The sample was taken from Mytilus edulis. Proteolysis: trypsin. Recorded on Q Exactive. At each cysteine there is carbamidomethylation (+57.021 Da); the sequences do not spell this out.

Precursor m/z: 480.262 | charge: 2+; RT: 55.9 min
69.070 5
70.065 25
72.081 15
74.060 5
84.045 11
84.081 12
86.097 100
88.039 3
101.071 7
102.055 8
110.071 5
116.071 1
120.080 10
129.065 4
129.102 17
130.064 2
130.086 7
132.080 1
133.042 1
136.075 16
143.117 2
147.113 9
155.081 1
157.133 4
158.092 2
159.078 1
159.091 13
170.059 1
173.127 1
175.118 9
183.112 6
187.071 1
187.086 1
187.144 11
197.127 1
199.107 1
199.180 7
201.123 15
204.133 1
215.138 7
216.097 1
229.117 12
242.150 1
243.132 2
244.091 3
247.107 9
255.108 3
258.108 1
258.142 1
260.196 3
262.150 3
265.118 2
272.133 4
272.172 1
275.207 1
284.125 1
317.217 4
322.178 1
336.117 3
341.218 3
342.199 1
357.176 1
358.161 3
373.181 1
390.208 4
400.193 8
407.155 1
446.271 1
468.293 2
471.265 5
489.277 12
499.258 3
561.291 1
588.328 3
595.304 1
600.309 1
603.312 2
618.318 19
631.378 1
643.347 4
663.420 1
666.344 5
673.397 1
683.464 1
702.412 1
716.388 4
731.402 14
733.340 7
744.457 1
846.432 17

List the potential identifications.
- IDIEVQSR [confident, 99%]

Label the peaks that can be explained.
ion	m/z
y1 +R	175.118
y2 +S	262.150
y3 +Q	390.208
y4 +V	489.277
y5 +E	618.318
y6 +I	731.402
y7 +D	846.432
b2 +ID	229.117
b3 +I	342.199
y1-NH3	158.092
y3-NH3	373.181
y4-H2O	471.265
y5-H2O	600.309
a2	201.123
internal IE-CO	215.138
internal QS	216.097
internal IE	243.132
internal EVQ	357.176
internal DIE	358.161
imm V	72.081
imm E-H2O	84.045
imm L/I	86.097
imm D	88.039
imm Q	101.071
imm E	102.055

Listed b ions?
b2 and b3.

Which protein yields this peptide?
Uncharacterized protein (MEDL_9578, A0A8S3QH57), residues 172 to 179.

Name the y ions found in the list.
y1, y2, y3, y4, y5, y6 and y7.